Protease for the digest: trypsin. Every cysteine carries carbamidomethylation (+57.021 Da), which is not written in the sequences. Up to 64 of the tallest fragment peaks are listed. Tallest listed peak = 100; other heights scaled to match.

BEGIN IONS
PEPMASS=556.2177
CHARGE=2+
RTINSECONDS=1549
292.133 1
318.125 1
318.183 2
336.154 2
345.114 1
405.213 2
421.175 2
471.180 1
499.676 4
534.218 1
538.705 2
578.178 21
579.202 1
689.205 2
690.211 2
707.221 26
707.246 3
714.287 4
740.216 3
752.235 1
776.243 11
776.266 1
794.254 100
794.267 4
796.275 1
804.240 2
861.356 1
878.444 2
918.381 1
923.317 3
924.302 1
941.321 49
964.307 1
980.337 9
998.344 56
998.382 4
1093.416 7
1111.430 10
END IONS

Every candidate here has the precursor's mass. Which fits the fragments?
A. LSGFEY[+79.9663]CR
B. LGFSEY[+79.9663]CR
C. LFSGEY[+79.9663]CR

Answer: B, LGFSEY[+79.9663]CR.

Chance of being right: 0.99
What each peak is:
y2-NH3: 318.125
b3: 318.183
b4: 405.213
internal GFSE: 421.175
y7++: 499.676
y3: 578.178
y4-H2O: 689.205
y4: 707.221
y5-H2O: 776.243
y5: 794.254
y6-H2O: 923.317
y6-NH3: 924.302
y6: 941.321
y7-H2O: 980.337
y7: 998.344
p: 1111.430